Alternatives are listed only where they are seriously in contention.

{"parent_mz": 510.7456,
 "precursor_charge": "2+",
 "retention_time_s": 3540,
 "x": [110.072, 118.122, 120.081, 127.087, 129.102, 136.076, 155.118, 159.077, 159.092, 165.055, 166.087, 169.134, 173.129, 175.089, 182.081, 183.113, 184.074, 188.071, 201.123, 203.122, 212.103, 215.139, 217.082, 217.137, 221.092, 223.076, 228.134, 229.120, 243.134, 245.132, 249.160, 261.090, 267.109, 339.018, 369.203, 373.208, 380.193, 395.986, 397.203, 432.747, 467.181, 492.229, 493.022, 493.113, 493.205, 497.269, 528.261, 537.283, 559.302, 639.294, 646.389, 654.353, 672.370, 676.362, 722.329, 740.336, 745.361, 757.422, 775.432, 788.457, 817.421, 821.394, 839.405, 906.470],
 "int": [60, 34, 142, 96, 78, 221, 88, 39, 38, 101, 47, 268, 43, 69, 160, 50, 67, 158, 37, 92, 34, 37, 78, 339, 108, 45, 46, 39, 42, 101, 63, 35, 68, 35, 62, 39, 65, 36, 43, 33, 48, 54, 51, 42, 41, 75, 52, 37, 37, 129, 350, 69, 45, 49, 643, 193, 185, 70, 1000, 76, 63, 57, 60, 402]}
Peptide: HELMQTVY
Confidence: very strong
Modified residues: none | Calculated monoisotopic mass: 1019.4746 Da | Precursor error: +2.0 ppm | Matched intensity: 23% | Bond coverage: 5 of 7 | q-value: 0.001 | Protein: TBC1 domain family member 30 (TBC1D30, Q9Y2I9) | Position in protein: 505-512 | Organism: Homo sapiens
Fragment annotation: 182.08 y1, 267.11 b2, 380.19 b3, 639.29 b5, 740.34 b6, 839.41 b7, 722.33 b6-H2O, 821.39 b7-H2O, 110.07 imm H, 136.08 imm Y

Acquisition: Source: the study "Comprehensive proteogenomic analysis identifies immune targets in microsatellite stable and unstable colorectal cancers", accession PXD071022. The biological material was derived from Homo sapiens. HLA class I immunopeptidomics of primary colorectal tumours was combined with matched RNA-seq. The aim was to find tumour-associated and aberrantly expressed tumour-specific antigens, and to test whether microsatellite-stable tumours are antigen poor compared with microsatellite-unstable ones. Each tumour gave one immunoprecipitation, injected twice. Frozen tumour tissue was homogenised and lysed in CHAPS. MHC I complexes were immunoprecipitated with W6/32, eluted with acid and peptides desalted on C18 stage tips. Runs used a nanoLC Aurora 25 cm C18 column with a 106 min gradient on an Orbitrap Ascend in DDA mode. Recorded for this sample: material: primary tumor tissue (large intestine); clinical group: colorectal adenocarcinoma; extract: HLA class I peptides (W6/32 immunoprecipitation). Keep in mind that nobody digested this sample with a protease before measuring it. Instrument: Orbitrap Ascend.